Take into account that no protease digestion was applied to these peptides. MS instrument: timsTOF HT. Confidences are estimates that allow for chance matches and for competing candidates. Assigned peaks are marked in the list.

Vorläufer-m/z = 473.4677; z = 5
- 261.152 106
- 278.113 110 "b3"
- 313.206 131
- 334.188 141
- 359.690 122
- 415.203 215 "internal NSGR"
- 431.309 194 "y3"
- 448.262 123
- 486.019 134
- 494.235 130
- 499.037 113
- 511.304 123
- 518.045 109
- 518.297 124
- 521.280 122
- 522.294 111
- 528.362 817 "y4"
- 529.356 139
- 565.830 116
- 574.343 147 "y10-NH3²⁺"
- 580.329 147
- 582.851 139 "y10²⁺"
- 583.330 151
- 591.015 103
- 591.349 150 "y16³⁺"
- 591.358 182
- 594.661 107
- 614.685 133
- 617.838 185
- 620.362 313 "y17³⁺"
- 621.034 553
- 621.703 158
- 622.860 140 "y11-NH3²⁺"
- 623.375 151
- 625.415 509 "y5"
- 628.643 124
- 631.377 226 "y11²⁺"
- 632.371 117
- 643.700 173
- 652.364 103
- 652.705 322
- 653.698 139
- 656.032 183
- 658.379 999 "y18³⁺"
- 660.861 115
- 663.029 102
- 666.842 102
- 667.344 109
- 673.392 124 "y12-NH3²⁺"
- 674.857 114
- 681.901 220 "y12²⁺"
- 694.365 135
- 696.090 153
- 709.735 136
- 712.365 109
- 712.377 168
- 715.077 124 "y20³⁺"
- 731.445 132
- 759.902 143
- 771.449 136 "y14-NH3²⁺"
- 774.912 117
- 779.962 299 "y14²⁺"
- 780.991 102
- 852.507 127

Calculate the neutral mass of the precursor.
That works out to 2362.302 Da: (m/z − 1.00728) × 5.

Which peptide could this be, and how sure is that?
- YGGLNSGRPVTPPRTANPPKKR | firm, 99%